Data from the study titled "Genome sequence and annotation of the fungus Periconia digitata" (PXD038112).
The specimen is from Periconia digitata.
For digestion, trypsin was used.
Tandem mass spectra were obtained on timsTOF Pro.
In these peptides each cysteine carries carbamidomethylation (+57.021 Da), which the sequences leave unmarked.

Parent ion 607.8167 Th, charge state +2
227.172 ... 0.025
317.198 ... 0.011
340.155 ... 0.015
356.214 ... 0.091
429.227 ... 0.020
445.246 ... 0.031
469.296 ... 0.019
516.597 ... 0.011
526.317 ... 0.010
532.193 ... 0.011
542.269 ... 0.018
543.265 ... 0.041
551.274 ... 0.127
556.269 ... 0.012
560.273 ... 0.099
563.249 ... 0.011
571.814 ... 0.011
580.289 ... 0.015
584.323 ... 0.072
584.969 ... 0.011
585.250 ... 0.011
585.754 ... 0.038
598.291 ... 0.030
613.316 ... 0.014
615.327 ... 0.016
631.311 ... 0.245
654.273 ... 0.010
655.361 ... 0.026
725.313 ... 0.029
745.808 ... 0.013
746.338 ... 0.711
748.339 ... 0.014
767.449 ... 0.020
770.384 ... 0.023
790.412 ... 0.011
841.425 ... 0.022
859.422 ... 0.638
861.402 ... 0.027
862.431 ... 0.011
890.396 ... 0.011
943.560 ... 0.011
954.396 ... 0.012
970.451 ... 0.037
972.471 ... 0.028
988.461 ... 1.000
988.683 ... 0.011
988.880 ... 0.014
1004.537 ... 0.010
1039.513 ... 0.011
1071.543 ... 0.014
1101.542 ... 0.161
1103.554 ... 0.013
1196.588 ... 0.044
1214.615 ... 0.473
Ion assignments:
445.25 → y4
560.27 → y5
631.31 → y6
746.34 → y7
859.42 → y8
988.46 → y9
1101.54 → y10
551.27 → y10^2+
227.17 → b2
356.21 → b3
469.30 → b4
584.32 → b5
655.36 → b6
770.38 → b7
542.27 → y5-H2O
970.45 → y9-H2O
Match: ILELDADQAAR
Match probability: 0.99
Alternative assignments: none in contention
Formula: C51H87N15O19
Mass error: -9.4 ppm
Share of listed intensity explained: 75%
Bond coverage: 7 of 10
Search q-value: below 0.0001
Protein's organism: Periconia digitata